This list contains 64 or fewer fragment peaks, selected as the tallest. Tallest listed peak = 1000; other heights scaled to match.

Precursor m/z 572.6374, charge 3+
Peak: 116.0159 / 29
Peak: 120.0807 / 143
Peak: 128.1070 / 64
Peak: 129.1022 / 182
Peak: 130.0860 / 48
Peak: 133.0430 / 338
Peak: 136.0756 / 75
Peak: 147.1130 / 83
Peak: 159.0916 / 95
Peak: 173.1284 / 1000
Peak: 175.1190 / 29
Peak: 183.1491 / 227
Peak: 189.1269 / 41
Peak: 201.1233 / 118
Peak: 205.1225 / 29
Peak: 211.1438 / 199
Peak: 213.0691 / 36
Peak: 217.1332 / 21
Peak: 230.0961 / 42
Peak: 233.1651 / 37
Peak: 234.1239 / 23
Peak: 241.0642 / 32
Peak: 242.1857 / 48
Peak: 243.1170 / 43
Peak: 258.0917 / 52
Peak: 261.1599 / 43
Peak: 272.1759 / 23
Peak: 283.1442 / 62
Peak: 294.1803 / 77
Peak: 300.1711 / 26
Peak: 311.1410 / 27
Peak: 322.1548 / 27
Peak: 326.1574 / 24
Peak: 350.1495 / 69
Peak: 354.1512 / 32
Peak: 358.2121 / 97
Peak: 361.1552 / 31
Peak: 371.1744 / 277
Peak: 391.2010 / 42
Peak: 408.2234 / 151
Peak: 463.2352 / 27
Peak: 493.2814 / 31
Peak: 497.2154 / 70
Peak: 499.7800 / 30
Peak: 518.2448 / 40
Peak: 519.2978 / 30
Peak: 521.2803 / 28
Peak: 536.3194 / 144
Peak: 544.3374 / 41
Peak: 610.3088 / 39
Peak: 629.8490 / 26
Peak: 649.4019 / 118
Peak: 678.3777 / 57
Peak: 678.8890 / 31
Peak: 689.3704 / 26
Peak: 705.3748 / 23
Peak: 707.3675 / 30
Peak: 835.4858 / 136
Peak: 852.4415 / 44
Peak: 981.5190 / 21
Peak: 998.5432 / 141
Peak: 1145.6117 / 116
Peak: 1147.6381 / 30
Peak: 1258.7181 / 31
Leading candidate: SIC(+57.02)PLFYWLKNFK (confidence 0.99)
Theoretical neutral mass: 1714.8905 Da
Bonds covered: 11 of 12
Residues the ladder does not order: S1-I2
Peak identities:
m/z 120.0807: imm F
m/z 129.1022: y1-H2O+
m/z 130.0860: y1-NH3+
m/z 133.0430: imm C(cam)
m/z 136.0756: imm Y
m/z 147.1130: y1+
m/z 159.0916: imm W
m/z 173.1284: a2+
m/z 183.1491: internal-PL-CO
m/z 201.1233: b2+
m/z 211.1438: internal-PL
m/z 230.0961: internal-C(+57.02)P-CO
m/z 233.1651: internal-LF-CO
m/z 242.1857: internal-LK
m/z 258.0917: internal-C(+57.02)P
m/z 261.1599: internal-LF
m/z 272.1759: internal-WL-CO
m/z 283.1442: internal-FY-CO
m/z 294.1803: y2+
m/z 300.1711: internal-WL
m/z 311.1410: internal-FY
m/z 322.1548: internal-YW-CO
m/z 350.1495: internal-YW
m/z 358.2121: internal-PLF
m/z 361.1552: b3+
m/z 371.1744: internal-IC(+57.02)P
m/z 391.2010: y3-NH3+
m/z 408.2234: y3+
m/z 463.2352: internal-YWL
m/z 497.2154: internal-FYW
m/z 499.7800: y7++
m/z 518.2448: internal-C(+57.02)PLF
m/z 519.2978: y4-NH3+
m/z 536.3194: y4+
m/z 629.8490: y9++
m/z 649.4019: y5+
m/z 678.3777: y10++
m/z 835.4858: y6+
m/z 981.5190: y7-NH3+
m/z 998.5432: y7+
m/z 1145.6117: y8+

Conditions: The sample: run type: standard. Ions fragmented via HCD. No biological sample was used; the peptides were synthesised.